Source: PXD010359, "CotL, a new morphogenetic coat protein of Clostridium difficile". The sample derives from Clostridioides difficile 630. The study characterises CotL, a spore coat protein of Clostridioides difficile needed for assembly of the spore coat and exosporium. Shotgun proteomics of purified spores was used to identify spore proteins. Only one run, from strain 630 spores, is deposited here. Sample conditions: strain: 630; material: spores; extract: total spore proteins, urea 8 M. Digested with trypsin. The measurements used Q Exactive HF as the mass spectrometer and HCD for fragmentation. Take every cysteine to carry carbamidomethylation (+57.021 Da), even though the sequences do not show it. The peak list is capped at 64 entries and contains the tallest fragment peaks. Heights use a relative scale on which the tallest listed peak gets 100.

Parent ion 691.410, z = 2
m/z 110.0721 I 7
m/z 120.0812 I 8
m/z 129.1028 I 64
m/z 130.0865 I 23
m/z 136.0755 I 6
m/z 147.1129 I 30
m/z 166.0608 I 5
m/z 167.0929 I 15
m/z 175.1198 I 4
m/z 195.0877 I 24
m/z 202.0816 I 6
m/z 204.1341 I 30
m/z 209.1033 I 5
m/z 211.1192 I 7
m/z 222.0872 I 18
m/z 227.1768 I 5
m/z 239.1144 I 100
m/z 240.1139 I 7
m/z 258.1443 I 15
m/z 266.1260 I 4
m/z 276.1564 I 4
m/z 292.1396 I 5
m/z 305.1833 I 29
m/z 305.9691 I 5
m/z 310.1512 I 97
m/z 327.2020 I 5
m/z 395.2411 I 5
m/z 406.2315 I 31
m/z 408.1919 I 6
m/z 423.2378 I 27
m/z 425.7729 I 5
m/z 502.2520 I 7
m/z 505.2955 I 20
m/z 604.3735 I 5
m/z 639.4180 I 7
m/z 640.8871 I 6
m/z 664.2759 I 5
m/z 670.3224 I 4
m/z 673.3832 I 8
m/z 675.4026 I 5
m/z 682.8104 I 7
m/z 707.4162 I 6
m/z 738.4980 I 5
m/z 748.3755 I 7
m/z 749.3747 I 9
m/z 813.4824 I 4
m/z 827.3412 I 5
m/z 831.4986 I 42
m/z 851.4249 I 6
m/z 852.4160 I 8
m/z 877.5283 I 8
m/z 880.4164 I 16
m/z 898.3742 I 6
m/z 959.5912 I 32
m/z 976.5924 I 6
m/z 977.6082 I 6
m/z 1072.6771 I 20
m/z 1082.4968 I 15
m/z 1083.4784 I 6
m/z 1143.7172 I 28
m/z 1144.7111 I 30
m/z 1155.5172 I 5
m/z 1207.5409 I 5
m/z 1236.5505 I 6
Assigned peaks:
* 110.0721 = Imm-H
* 129.1028 = y1-H2O
* 130.0865 = y1-NH3
* 147.1129 = y1
* 204.1341 = y2
* 209.1033 = internal HA
* 211.1192 = a2
* 239.1144 = b2
* 292.1396 = b3-H2O
* 305.1833 = y3
* 310.1512 = b3
* 327.2020 = internal GVAV
* 395.2411 = a4
* 406.2315 = y4
* 423.2378 = b4
* 505.2955 = y5
* 604.3735 = y6
* 640.8871 = y13++
* 675.4026 = y7
* 707.4162 = b7
* 813.4824 = y9-H2O
* 831.4986 = y9
* 877.5283 = b9
* 959.5912 = y10
* 976.5924 = b10
* 1072.6771 = y11
* 1143.7172 = y12
* 1144.7111 = y12 isotope
First choice: THALKGVAVVTTGK, 99%
Chemical formula: C61H108N18O18
Calculated mass: 1380.8089 Da
Matched intensity: 71%
Backbone bonds with an ion: 12 of 13
From protein: Glycine reductase complex component B subunits alpha and beta (Selenoprotein PB alpha/beta) (grdE, Q185M5)
Location: 94-107
Protein's organism: Clostridioides difficile
Precursor neutral mass: 1380.805 Da
Order taken from the database: G6-V7